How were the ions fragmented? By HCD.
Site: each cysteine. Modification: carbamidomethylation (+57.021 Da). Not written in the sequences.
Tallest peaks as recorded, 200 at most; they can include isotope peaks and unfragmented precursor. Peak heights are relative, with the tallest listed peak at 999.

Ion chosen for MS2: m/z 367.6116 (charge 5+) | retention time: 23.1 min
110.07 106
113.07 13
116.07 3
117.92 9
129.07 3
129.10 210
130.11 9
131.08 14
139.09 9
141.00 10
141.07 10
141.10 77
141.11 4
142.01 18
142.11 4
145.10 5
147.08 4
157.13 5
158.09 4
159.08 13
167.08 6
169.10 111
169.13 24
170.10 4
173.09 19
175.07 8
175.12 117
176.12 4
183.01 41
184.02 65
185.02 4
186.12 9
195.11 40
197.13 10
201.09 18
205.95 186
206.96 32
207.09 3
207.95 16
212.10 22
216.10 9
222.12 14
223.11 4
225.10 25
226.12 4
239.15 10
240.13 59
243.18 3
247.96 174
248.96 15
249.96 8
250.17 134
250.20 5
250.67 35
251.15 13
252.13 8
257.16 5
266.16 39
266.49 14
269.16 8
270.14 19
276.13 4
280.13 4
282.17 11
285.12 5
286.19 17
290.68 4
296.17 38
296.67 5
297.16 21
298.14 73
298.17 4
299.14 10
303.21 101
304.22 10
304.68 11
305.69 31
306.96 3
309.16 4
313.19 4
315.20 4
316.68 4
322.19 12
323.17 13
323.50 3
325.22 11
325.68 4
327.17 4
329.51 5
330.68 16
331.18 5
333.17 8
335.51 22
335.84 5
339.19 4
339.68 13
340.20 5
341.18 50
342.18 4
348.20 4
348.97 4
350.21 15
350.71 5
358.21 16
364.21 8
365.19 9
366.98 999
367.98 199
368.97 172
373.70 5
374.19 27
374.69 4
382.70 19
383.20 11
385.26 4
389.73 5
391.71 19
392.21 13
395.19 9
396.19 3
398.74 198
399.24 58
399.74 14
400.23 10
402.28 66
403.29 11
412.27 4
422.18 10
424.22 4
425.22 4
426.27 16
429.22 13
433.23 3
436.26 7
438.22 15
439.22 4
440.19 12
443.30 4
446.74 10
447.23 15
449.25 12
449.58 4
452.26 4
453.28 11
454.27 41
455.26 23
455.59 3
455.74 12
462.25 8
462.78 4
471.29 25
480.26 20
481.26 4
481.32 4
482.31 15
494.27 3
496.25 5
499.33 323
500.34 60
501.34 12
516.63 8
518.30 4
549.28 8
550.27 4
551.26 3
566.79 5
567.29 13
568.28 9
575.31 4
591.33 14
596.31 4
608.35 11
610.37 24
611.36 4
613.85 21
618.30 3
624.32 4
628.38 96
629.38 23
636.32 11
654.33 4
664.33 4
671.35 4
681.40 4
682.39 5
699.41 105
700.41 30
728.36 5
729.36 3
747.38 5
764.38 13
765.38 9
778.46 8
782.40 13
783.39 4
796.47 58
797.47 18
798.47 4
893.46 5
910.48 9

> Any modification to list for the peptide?
No modification to report.

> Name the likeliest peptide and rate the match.
KGTALHSSQKPAEPVKR
Conf.: 0.99
Other contenders: none

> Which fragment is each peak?
499.33 y4+, 398.74 y7++, 250.17 y4++, 175.12 y1+, 169.10 b2-NH3+, 110.07 imm H, 699.41 y6+, 303.21 y2+, 628.38 y5+, 298.14 int. PAE, 402.28 y3+, 500.34 y4+ M+1, 399.24 y7++ M+1, 796.47 y7+, 341.18 b4-NH3+, 454.27 b5-NH3+, 266.16 y7+++, 296.17 b6-NH3++, 250.67 y4++ M+1, 305.69 y5-H2O++, 700.41 y6+ M+1, 471.29 b5+, 225.10 int. HS, 169.13 int. PV-CO, 610.37 y5-H2O+, 629.38 y5+ M+1, 455.26 y12+++, 613.85 y11++, 391.71 b8++, 270.14 b3-NH3+, 382.70 b8-H2O++, 173.09 int. TA, 201.09 int. AE, 797.47 y7+ M+1, 286.19 y2-NH3+, 358.21 b4+, 482.31 y4-NH3+, 447.23 b9-NH3++, 350.21 y6++, 591.33 b6-NH3+, 266.49 y7+++ M+1, 131.08 int. GT-CO, 399.74 y7++ M+2, 251.15 int. LH, 339.68 b7-NH3++, 392.21 b8++ M+1, 159.08 int. GT, 455.74 b9++, 322.19 int. ALH, 440.19 int. HSSQ, 501.34 y4+ M+2, 403.29 y3+ M+1, 608.35 b6+, 453.28 b5-H2O+, 304.68 b6++, 325.22 int. PVK, 383.20 b8-H2O++ M+1, 304.22 y2+ M+1, 446.74 b9-H2O++, 197.13 int. PV, 141.07 int. GT-H2O, 299.14 int. PAE M+1, 395.19 int. PAEP, 216.10 int. SQ, 186.12 b2+, 910.48 b9+, 516.63 y14+++, 364.21 prec-NH3^5, 269.16 b3-H2O+, 778.46 y7-H2O+, 175.07 int. SS, 389.73 y7-H2O++, 682.39 y6-NH3+, 340.20 b4-H2O+, 257.16 int. QK, 145.10 int. TA-CO, 296.67 b6-NH3++ M+1, 350.71 y6++ M+1, 342.18 b4-NH3+ M+1, 462.78 y8++, 158.09 y1-NH3+, 170.10 b2-NH3+ M+1, 798.47 y7+ M+2, 481.32 y4-H2O+, 147.08 int. SS-CO, 280.13 int. PAE-H2O, 348.20 b7++, 176.12 y1+ M+1, 518.30 y9-NH3++, 385.26 y3-NH3+, 339.19 b7-H2O++, 443.30 a5+, 681.40 y6-H2O+, 455.59 y12+++ M+1, 207.09 int. HS-H2O

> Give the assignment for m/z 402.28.
Peak m/z 402.28 -> y3+: the last 3 residues (VKR), charge 1+.